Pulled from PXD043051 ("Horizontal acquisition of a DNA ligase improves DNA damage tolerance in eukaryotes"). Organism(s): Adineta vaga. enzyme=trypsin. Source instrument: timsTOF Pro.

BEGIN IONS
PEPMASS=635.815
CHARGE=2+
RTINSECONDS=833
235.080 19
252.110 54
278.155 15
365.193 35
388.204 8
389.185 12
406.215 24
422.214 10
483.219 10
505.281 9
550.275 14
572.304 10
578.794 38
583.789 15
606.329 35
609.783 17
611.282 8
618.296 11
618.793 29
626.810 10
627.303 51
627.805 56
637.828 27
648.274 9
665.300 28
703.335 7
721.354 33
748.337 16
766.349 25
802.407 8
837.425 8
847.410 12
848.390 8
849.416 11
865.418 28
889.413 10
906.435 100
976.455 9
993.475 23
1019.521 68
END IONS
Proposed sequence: NHLGQDTVQMK
Match confidence: 0.99
Other possibilities: nothing close
PTMs: none | Calculated monoisotopic mass: 1269.6136 Da | Explained intensity: 83% | Residues the ladder does not order: M10-K11
Peaks accounted for: 252.110 [b2], 278.155 [y2], 365.193 [b3], 388.204 [y3-H2O], 389.185 [y3-NH3], 406.215 [y3], 422.214 [b4], 505.281 [y4], 550.275 [b5], 578.794 [y10 2+], 606.329 [y5], 626.810 [precursor-H2O 2+], 627.303 [precursor-NH3 2+], 627.805 [precursor-NH3 2+ M+1], 648.274 [b6-NH3], 665.300 [b6], 721.354 [y6], 748.337 [b7-H2O], 766.349 [b7], 837.425 [a8], 847.410 [b8-H2O], 848.390 [b8-NH3], 849.416 [y7], 865.418 [b8], 889.413 [y8-NH3], 906.435 [y8], 976.455 [b9-NH3], 993.475 [b9], 1019.521 [y9]